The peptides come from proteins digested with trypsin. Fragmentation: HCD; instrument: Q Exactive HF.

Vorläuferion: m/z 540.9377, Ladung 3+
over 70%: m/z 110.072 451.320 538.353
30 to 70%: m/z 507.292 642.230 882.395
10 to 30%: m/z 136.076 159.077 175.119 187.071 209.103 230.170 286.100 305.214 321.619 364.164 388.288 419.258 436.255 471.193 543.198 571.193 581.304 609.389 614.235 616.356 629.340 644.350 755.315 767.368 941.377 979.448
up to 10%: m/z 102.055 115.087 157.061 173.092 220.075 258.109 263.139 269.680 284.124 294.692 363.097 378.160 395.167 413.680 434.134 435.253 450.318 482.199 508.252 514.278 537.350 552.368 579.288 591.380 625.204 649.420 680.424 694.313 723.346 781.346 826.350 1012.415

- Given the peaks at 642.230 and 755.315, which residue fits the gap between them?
  The gap comes to 113.085. The residue that fits is leucine or isoleucine (L/I), residue mass 113.084.

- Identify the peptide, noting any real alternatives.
  C[Carbamidomethyl]SDAHAIADAASK[TMTpro] 99%

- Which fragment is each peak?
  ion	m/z
y1	451.320
y2	538.353
y2++	269.680
y3	609.389
y4	680.424
b3	363.097
b4	434.134
b5	571.193
b5++	286.100
b6	642.230
b6++	321.619
b7	755.315
b7++	378.160
b8	826.350
b8++	413.680
b9	941.377
b9++	471.193
b10	1012.415
y3-H2O	591.380
a2	220.075
a5	543.198
a6	614.235
AS internal	159.077
DA internal	187.071
AH internal	209.103
ADA internal	258.109
DAHA internal	395.167
Imm-H	110.072
tag ion	305.214

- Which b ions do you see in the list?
  b3, b4, b5, b6, b7, b8, b9 and b10.

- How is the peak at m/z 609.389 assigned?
  The peak at m/z 609.389 is assigned to y3, which represents the last 3 residues (ASK), charge 1+.

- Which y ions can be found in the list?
  y1, y2, y3 and y4.

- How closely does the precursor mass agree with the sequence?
  m/z calculated: 540.9372. Resulting error: +0.9 ppm.